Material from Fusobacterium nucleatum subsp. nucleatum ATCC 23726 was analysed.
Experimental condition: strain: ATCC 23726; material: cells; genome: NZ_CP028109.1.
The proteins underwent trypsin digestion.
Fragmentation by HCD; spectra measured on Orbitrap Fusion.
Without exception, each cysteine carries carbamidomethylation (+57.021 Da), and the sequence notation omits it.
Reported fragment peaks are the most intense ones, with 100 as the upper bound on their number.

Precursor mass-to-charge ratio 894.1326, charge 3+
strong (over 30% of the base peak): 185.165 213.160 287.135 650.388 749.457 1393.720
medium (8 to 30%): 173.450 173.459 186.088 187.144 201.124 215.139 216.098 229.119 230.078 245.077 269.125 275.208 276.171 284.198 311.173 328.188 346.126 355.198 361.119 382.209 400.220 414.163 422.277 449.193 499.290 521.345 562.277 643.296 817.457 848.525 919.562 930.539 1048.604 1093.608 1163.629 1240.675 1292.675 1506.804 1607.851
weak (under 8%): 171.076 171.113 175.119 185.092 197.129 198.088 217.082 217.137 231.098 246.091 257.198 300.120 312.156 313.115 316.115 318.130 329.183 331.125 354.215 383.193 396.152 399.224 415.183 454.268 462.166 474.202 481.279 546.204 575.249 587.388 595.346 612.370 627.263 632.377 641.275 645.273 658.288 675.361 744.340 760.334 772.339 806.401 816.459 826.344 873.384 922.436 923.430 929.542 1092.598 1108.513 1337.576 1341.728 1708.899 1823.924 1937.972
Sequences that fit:
* LVANTLMNDTTLTEDEAVVEVFKK [high, 99%]
PTMs: none
Precursor mass error: +3.1 ppm
Share of listed intensity explained: 72%
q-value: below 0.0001
From protein: DNA-directed RNA polymerase subunit beta (rpoB, Q8RHI6)
Organism: Fusobacterium nucleatum
Neutral mass: 2679.376 Da
Fragment matches:
275.208 → y(2)
422.277 → y(3)
521.345 → y(4)
650.388 → y(5)
749.457 → y(6)
848.525 → y(7)
919.562 → y(8)
1048.604 → y(9)
1163.629 → y(10)
1292.675 → y(11)
1393.720 → y(12)
1506.804 → y(13)
1607.851 → y(14)
1708.899 → y(15)
1823.924 → y(16)
1937.972 → y(17)
213.160 → b(2)
284.198 → b(3)
499.290 → b(5)
612.370 → b(6)
257.198 → y(2)-H2O
632.377 → y(5)-H2O
481.279 → b(5)-H2O
595.346 → b(6)-NH3
185.165 → a(2)
171.113 → int(VA)
186.088 → int(AN)
187.144 → int(TL-CO)
197.129 → int(TL-H2O)
198.088 → int(NT-H2O)
201.124 → int(VE-CO)
215.139 → int(TL)
216.098 → int(NT)
217.082 → int(DT)
229.119 → int(VE)
230.078 → int(ND)
231.098 → int(TE)
245.077 → int(ED)
246.091 → int(MN)
269.125 → int(ANT-H2O)
276.171 → int(FK)
287.135 → int(ANT)
300.120 → int(DTT-H2O)
311.173 → int(NTL-H2O)
313.115 → int(NDT-H2O)
316.115 → int(DEA)
318.130 → int(DTT)
328.188 → int(VVE)
329.183 → int(NTL)
331.125 → int(NDT)
346.126 → int(TED)
361.119 → int(MND)
399.224 → int(EAVV)
400.220 → int(ANTL)
415.183 → int(DEAV)
462.166 → int(MNDT)
474.202 → int(LMND)